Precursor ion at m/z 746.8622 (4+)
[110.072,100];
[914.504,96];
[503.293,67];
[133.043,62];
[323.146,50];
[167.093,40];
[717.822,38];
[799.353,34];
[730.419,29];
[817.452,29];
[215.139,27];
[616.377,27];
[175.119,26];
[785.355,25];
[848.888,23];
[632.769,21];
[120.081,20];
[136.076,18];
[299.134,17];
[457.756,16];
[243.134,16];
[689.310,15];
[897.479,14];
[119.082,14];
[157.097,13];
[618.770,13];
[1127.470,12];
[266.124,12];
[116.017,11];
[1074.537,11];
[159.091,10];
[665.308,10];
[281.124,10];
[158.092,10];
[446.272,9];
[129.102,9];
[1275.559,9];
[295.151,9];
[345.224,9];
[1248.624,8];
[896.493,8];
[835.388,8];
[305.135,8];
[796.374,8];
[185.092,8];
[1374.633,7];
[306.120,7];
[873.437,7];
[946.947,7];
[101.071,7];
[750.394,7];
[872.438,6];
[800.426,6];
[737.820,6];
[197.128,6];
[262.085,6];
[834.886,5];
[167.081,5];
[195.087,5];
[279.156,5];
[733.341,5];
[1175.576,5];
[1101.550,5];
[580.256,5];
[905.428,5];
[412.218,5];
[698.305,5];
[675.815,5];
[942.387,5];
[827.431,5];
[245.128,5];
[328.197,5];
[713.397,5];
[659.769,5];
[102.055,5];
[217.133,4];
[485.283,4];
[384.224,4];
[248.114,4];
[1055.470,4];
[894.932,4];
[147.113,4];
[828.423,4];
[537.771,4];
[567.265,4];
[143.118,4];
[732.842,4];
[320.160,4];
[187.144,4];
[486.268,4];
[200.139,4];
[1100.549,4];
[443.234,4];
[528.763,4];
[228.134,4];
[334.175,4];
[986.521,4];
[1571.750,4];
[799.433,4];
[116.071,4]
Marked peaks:
| m/z | ion |
|---|---|
| 110.072 | H immonium |
| 914.504 | y9 |
| 503.293 | y5 |
| 133.043 | C(cam) immonium |
| 323.146 | b3 |
| 167.093 | int(GH-CO) |
| 717.822 | b12++ |
| 799.353 | b13++ |
| 730.419 | y7 |
| 817.452 | y8 |
| 215.139 | int(LT) |
| 616.377 | y6 |
| 175.119 | y1 |
| 848.888 | b14++ |
| 632.769 | b10++ |
| 120.081 | F immonium |
| 136.076 | Y immonium |
| 299.134 | int(PSN) |
| 457.756 | y9++ |
| 689.310 | b11++ |
| 897.479 | y9-NH3 |
| 157.097 | int(PS-CO) |
| 1127.470 | b9 |
| 1074.537 | y10 |
| 159.091 | W immonium |
| 281.124 | int(PSN-H2O) |
| 158.092 | a2 |
| 446.272 | y4 |
| 295.151 | a3 |
| 345.224 | y3 |
| 896.493 | y9-H2O |
| 305.135 | b3-H2O |
| 185.092 | int(PS) |
| 946.947 | b16-H2O++ |
| 101.071 | a1 |
| 800.426 | y8-NH3 |
| 197.128 | int(LT-H2O) |
| 262.085 | int(TC(cam)) |
| 167.081 | int(PS-H2O) |
| 195.087 | int(GH) |
| 1175.576 | y11 |
| 905.428 | b15++ |
| 412.218 | int(PSNL) |
| 698.305 | b6 |
| 245.128 | int(PF) |
| 328.197 | y3-NH3 |
| 713.397 | y7-NH3 |
| 102.055 | E immonium |
| 217.133 | int(PF-CO) |
| 485.283 | y5-H2O |
| 537.771 | y10++ |
| 567.265 | b5 |
| 320.160 | int(GYV) |
| 187.144 | int(LT-CO) |
| 486.268 | y5-NH3 |
| 200.139 | int(NL-CO) |
| 528.763 | y10-H2O++ |
| 228.134 | int(NL) |
| 334.175 | int(LGY) |
Peptide call: (cam)-AGHPFMWNEHLGYVLTC(cam)PSNLGTGLR
Match confidence: likely, 65%
Alternative assignments: AGH(cam)PFMWNEHLGYVLTC(cam)PSNLGTGLR - long shot, 10%
The doubt is over which residue is modified.
Measured neutral mass: 2983.420 Da

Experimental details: The analysed material came from Mus musculus. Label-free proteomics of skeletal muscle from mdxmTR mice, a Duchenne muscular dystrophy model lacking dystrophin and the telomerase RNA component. Recorded for this sample: strain: mdxmTR; material: skeletal muscle. The digest was prepared with trypsin. These spectra were measured on Q Exactive.